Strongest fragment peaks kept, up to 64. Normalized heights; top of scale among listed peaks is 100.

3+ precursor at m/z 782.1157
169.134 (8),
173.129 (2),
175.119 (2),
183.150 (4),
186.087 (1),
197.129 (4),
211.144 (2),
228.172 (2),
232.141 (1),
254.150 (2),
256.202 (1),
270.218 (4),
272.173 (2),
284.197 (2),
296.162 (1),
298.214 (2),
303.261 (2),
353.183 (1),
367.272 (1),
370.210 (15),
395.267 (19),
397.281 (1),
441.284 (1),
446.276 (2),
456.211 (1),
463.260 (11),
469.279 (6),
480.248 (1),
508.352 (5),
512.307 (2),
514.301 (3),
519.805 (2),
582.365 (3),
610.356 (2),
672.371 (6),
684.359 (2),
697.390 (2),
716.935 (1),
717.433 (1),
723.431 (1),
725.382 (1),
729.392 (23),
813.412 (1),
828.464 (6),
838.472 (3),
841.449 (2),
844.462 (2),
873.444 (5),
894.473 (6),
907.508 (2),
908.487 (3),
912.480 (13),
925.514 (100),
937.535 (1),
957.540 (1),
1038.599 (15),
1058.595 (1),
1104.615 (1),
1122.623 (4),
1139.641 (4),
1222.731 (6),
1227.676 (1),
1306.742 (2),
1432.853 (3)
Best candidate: GQK[Propionyl]VLDSGAPIK[Propionyl]IPVGPETLGR - 0.90
Mods: propionylation on K3 and propionylation on K12; Molecular formula: C105H178N28O32; Theoretical neutral mass: 2343.3162 Da; Precursor mass error: +3.9 ppm; Explained intensity: 87%; Bond coverage: 16 of 21; Protein: ATP synthase F(1) complex subunit beta, mitochondrial (ATP5F1B, P06576); Residues the ladder does not order: G1-Q2, S7-G8, P10-I11, P17-E18, T19-L20
Fragment assignments: y1 = 175.119, y2 = 232.141, y4 = 446.276, y6 = 672.371, y7 = 729.392, y8 = 828.464, y9 = 925.514, y9++ = 463.260, y10 = 1038.599, y10++ = 519.805, y11 = 1222.731, y13 = 1432.853, y13++ = 716.935, b2 = 186.087, b3 = 370.210, b4 = 469.279, b5 = 582.365, b6 = 697.390, b8 = 841.449, b9 = 912.480, b11 = 1122.623, b12 = 1306.742, y9-H2O = 907.508, y9-NH3 = 908.487, b3-NH3 = 353.183, b9-H2O = 894.473, b11-H2O = 1104.615, a4 = 441.284, internal PV-CO = 169.134, internal PI-CO = 183.150, internal PV = 197.129, internal PI = 211.144, internal PVG = 254.150, internal K[Propionyl]V-CO = 256.202, internal IK[Propionyl]-CO = 270.218, internal K[Propionyl]V = 284.197, internal IK[Propionyl] = 298.214, internal PIK[Propionyl] = 395.267, internal K[Propionyl]VL = 397.281, internal PVGPE = 480.248, internal PIK[Propionyl]I = 508.352, internal K[Propionyl]VLD = 512.307, y13++ isotope = 717.433

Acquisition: Species: Homo sapiens. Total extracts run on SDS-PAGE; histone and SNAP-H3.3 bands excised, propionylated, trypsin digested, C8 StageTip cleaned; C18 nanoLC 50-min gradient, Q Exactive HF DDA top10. Conditions of this sample: strain: U2OS; material: cells (histone gel bands from total extract). Peptides were generated by digestion with trypsin. The spectra come from Q Exactive HF, and fragmentation was by HCD.